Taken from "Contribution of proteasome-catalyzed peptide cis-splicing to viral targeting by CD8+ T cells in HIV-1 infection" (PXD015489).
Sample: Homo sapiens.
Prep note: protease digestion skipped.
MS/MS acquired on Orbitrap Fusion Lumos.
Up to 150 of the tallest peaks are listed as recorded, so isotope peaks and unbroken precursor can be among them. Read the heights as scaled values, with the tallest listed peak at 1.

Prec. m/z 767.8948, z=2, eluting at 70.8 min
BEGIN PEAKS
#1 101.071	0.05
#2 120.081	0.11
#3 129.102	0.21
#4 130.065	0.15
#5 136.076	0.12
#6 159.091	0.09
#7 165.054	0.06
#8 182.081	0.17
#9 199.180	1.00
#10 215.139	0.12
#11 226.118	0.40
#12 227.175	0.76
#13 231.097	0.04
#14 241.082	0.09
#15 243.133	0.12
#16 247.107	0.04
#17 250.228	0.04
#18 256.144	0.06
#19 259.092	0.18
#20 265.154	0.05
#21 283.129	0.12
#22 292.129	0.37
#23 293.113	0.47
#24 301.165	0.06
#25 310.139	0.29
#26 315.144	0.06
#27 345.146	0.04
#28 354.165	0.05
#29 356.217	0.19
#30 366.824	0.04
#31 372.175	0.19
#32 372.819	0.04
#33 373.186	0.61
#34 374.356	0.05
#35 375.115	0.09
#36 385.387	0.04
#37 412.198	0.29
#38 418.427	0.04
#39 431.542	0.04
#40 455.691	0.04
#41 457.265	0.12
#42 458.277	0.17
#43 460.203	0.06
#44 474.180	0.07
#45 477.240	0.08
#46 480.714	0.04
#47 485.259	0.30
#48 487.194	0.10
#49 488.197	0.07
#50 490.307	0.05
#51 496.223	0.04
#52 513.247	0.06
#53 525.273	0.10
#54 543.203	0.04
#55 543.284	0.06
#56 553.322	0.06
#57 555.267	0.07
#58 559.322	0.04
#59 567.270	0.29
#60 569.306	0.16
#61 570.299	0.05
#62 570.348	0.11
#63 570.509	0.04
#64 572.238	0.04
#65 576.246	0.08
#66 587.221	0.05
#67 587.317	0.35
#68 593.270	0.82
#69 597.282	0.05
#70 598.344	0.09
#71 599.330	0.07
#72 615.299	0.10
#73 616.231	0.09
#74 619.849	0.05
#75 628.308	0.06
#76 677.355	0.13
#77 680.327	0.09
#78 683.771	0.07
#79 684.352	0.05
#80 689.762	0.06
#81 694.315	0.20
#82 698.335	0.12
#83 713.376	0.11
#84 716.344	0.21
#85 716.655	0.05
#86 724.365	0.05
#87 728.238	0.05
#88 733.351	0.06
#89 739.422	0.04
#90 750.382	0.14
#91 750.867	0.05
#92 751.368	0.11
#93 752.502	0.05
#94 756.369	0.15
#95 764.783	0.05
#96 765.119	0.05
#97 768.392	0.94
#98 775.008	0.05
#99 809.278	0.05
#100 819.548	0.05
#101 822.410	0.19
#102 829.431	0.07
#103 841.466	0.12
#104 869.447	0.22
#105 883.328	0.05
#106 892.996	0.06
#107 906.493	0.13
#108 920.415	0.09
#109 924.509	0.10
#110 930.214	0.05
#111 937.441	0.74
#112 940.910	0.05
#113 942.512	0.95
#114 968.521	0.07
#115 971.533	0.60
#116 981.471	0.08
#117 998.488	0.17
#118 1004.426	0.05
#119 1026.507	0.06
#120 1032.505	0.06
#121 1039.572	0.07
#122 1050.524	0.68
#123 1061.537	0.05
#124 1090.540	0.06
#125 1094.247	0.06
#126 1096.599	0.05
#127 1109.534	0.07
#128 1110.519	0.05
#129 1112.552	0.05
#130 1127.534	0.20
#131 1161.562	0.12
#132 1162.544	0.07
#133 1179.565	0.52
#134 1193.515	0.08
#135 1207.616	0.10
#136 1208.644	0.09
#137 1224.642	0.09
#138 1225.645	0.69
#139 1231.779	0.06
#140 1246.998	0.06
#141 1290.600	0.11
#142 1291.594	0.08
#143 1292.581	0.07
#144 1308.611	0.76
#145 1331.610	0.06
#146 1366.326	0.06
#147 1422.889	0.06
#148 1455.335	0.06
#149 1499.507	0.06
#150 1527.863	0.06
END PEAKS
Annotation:
ion	m/z
immonium Q	101.071
immonium Y	136.076
immonium W	159.091
y1	182.081
a2	199.180
int(LE-CO)	215.139
b2	227.175
int(EE-CO)	231.097
int(EE-H2O)	241.082
int(LE)	243.133
int(EE)	259.092
y2-H2O	292.129
y2-NH3	293.113
y2	310.139
int(WQ)	315.144
int(LEE-H2O)	354.165
b3	356.217
int(LEE)	372.175
int(PWQ)	412.198
a4	457.265
b4	485.259
y3	496.223
int(TPWQ)	513.247
a5	570.348
y4-NH3	576.246
y4	593.270
b5	598.344
b11++	677.355
y5	694.315
b6	713.376
y6	822.410
b7	841.466
y7-NH3	920.415
b8-H2O	924.509
y7	937.441
b8	942.512
y8-H2O	1032.505
b9	1039.572
y8	1050.524
y9-H2O	1161.562
y9-NH3	1162.544
y9	1179.565
b10	1225.645
y10-H2O	1290.600
y10-H2O isotope	1291.594
y10	1308.611
Possible identities: {"LLEELDKTPWQY": "very strong"}
Calculated mass: 1533.7715 Da; Mass error: +2.3 ppm; Matched intensity: 54%; Backbone bonds with an ion: 10 of 11; Source protein: 2-hydroxyacyl-CoA lyase 1 (HACL1, Q9UJ83); Protein's organism: Homo sapiens; Measured neutral mass: 1533.775 Da